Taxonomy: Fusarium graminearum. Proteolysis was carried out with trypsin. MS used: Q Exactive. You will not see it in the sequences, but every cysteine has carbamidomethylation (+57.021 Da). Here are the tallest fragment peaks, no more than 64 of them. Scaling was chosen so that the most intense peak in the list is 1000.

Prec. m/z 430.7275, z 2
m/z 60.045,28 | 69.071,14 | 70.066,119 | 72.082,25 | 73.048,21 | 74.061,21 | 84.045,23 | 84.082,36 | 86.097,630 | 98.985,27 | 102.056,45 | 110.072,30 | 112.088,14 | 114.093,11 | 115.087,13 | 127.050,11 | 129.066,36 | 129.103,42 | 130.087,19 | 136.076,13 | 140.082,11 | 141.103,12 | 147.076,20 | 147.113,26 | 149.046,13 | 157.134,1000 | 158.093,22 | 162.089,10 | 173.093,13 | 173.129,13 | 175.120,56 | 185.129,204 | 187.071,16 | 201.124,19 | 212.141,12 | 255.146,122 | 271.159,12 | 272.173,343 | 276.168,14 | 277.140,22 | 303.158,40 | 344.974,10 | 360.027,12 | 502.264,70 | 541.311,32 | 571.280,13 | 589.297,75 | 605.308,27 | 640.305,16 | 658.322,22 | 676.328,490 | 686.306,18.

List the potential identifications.
AISSTEPR, confident, 99%

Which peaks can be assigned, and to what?
| m/z | ion |
|---|---|
| 60.045 | S immonium |
| 70.066 | P immonium |
| 74.061 | T immonium |
| 84.045 | E-H2O immonium |
| 86.097 | L/I immonium |
| 102.056 | E immonium |
| 112.088 | R-NH3 immonium |
| 157.134 | a2 |
| 158.093 | y1-NH3 |
| 173.129 | IS-CO internal |
| 175.120 | y1 |
| 185.129 | b2 |
| 201.124 | IS internal |
| 255.146 | y2-NH3 |
| 272.173 | y2 |
| 502.264 | y4 |
| 571.280 | b6-H2O |
| 589.297 | y5 |
| 658.322 | y6-H2O |
| 676.328 | y6 |

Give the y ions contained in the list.
y1, y2, y4, y5 and y6.

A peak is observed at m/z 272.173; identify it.
At m/z 272.173 the ion is y2, which denotes the last 2 residues (PR), charge 1+.

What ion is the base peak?
m/z 157.134 is identified as a2, representing the first 2 residues (AI), charge 1+, minus CO.